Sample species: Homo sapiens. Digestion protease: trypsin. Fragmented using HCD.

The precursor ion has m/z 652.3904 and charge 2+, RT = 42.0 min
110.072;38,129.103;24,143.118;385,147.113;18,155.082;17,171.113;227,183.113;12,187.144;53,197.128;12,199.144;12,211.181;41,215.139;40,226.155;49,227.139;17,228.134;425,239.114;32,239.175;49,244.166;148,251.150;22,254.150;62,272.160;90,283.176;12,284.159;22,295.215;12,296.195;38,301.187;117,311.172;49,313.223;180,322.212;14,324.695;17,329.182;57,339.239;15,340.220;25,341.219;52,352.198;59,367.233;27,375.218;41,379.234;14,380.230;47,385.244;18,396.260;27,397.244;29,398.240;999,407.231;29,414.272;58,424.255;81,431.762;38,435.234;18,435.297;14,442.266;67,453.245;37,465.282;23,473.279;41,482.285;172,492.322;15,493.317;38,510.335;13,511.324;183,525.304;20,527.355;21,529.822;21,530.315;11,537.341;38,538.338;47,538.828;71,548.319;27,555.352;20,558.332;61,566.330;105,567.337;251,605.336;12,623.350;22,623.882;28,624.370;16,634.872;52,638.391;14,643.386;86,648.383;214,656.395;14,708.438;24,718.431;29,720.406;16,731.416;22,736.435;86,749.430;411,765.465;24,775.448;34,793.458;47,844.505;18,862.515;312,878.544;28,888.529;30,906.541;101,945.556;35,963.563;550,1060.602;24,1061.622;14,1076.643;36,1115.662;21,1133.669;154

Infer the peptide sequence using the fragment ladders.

The precursor m/z of 652.3904 at charge 2+ translates to a neutral mass of 1302.766 Da.

The y ladder begins at 19.018 (water plus a proton) and is read from the C-terminus:
y1 147.113: +128.095 = K
y2 244.166: +97.053 = P
y3 301.187: +57.021 = G
y4 398.240: +97.053 = P
y5 511.324: +113.084 = L/I
y6 648.383: +137.059 = H
y7 749.430: +101.047 = T
y8 862.515: +113.085 = L/I
y9 963.563: +101.048 = T
y10 1076.643: +113.080 = L/I
y11 1133.669: +57.026 = G
Difference between MH+ and the last y ion: 170.10 = tentatively A + V, or G + L/I, order unknown

b series read N-terminus first; origin at a proton (1.007):
b2 171.113: +170.106 = tentatively A + V, or G + L/I, order unknown
b3 228.134: +57.021 = G
b4 341.219: +113.085 = L/I
b5 442.266: +101.047 = T
b6 555.352: +113.086 = L/I
b7 656.395: +101.043 = T
b8 793.458: +137.063 = H
b9 906.541: +113.083 = L/I

From these steps alone: <170.106>GLTLTHLPGPK. I and L are not distinguished.

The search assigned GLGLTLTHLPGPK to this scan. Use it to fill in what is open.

170.106 = GL (calculated 170.106)
Total: 1302.766 Da calculated, 1302.766 Da from the precursor.

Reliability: 99%
Fragment matches:
- 398.240: y4
- 963.563: y9
- 228.134: b3
- 749.430: y7
- 143.118: a2
- 862.515: y8
- 567.337: y11 2+
- 171.113: b2
- 648.383: y6
- 511.324: y5
- 313.223: a4
- 482.285: y9 2+
- 1133.669: y11
- 244.166: y2
- 301.187: y3
- 906.541: b9
- 272.160: int. GLT
- 643.386: p-H2O 2+
- 424.255: b5-H2O
- 538.828: y10 2+
- 442.266: b5
- 254.150: int. GLT-H2O
- 558.332: y11-H2O 2+
- 352.198: int. LTH
- 414.272: a5
- 187.144: int. LT-CO
- 341.219: b4
- 226.155: y2-H2O
- 793.458: b8
- 380.230: y4-H2O
- 473.279: y9-H2O 2+
- 375.218: y7 2+
- 215.139: int. LT
- 110.072: imm. H
- 537.341: b6-H2O
- 431.762: y8 2+
- 453.245: int. TLTH
- 1076.643: y10
- 945.556: y9-H2O
- 775.448: b8-H2O
- 239.114: int. TH
- 888.529: b9-H2O
- 623.882: y12 2+
- 878.544: a9
- 765.465: a8
- 129.103: y1-H2O
- 465.282: int. LTHL
- 284.159: y3-NH3
- 251.150: int. HL
- 731.416: y7-H2O
- 527.355: a6
- 1115.662: y11-H2O
- 529.822: y10-H2O 2+
- 555.352: b6
- 385.244: int. LGLT
- 844.505: y8-H2O
- 147.113: y1
- 227.139: y2-NH3
- 324.695: y6 2+
- 155.082: int. PG
- 656.395: b7
- 638.391: b7-H2O
- 197.128: int. LT-H2O
- 283.176: y3-H2O
- 530.315: y10-NH3 2+